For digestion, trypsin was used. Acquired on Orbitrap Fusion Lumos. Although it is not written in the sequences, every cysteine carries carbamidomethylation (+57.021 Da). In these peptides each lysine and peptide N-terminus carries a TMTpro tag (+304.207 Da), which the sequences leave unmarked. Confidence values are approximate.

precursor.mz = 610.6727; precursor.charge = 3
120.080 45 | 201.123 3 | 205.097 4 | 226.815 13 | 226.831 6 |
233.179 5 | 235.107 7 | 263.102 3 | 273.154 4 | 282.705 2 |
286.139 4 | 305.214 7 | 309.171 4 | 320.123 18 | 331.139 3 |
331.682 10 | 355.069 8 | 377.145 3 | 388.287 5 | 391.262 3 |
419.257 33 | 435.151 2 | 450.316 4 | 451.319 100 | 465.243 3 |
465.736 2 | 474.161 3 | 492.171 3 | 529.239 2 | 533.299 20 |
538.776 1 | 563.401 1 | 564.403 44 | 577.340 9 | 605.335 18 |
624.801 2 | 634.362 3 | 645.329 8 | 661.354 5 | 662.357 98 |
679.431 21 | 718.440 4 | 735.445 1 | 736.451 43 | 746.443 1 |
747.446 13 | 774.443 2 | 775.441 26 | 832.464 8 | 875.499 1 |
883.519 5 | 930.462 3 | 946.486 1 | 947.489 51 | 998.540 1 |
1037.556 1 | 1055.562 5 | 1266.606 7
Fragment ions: Imm-F = 120.08 | internal-FG = 205.10 | internal-DF-CO = 235.11 | internal-DF = 263.10 | y2^2 = 282.71 | internal-IGD = 286.14 | whole tag = 305.21 | internal-GDF = 320.12 | internal-GDFG = 377.15 | a1 = 391.26 | b1 = 419.26 | internal-DFGD = 435.15 | y1 = 451.32 | y2 = 564.40 | a2 = 577.34 | b2 = 605.34 | a3 = 634.36 | b3-NH3 = 645.33 | b3 = 662.36 | y3 = 679.43 | y4-H2O = 718.44 | y4 = 736.45 | a4 = 747.45 | b4 = 775.44 | b5 = 832.46 | y5 = 883.52 | b6-NH3 = 930.46 | b6 = 947.49 | y6 = 998.54 | y7-H2O = 1037.56 | y7 = 1055.56 | b9 = 1266.61
Suggested sequence: NWGIGDFGDLK 0.99
Modified residues: only the fixed ones
Calculated monoisotopic mass: 1828.9969 Da
Error: -0.3 ppm
Explained intensity: 84%
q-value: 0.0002
Neutral mass: 1828.996 Da
Order not fixed by the main ion series: none